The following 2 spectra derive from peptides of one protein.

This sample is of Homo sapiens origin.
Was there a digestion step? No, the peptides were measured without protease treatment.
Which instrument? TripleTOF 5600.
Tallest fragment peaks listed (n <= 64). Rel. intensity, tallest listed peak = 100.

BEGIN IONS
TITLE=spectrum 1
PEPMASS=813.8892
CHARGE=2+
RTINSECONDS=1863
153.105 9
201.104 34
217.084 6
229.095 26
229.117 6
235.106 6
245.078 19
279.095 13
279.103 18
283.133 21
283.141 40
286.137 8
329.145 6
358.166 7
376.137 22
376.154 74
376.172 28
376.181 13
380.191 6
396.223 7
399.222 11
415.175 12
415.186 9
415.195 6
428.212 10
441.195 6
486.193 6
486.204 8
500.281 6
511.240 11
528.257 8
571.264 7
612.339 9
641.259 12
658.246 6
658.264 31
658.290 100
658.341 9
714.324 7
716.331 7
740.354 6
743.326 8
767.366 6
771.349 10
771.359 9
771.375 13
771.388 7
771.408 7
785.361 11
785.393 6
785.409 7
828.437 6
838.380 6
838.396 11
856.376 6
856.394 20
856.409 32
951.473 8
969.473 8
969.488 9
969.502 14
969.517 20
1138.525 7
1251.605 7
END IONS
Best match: DEIGLDAAALPGQPME
Est. probability: 0.99
Assigned peaks:
279.103  y2+
376.154  y3+
658.290  y6+
771.375  y7+
245.078  b2+
358.166  b3+
415.186  b4+
528.257  b5+
714.324  b7+
785.361  b8+
856.409  b9+
969.488  b10+
1251.605  b13+
486.204  y4-H2O+
641.259  y6-NH3+
767.366  b8-H2O+
838.396  b9-H2O+
951.473  b10-H2O+
217.084  a2+
283.141  internal PGQ
329.145  internal DAAA
396.223  internal LPGQ

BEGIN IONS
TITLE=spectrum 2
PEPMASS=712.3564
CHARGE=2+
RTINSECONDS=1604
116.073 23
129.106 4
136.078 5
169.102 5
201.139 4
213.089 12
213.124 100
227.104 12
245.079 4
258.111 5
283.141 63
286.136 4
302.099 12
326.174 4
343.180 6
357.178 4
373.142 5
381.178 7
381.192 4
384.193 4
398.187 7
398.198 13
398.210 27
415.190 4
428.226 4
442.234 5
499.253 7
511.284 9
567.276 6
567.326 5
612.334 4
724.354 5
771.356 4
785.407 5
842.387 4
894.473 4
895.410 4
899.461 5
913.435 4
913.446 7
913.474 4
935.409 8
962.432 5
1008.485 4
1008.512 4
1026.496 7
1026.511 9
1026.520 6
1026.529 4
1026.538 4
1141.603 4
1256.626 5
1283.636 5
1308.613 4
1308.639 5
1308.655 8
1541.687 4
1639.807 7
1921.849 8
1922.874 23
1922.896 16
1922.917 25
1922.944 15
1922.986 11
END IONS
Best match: GDEIGLDAAALPGQP
Est. probability: 0.99
Assigned peaks:
398.198  y4+
511.284  y5+
302.099  b3+
415.190  b4+
771.356  b8+
842.387  b9+
913.435  b10+
1026.511  b11+
1308.639  b14+
227.104  y2-NH3+
283.141  y3-H2O+
381.178  y4-NH3+
567.276  b6-H2O+
895.410  b10-H2O+
1008.512  b11-H2O+

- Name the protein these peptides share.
  Amino acid transporter heavy chain SLC3A2 (SLC3A2, P08195).

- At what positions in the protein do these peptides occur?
  GDEIGLDAAALPGQP (469-483), DEIGLDAAALPGQPME (470-485).

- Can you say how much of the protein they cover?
  17/630 residues (3%).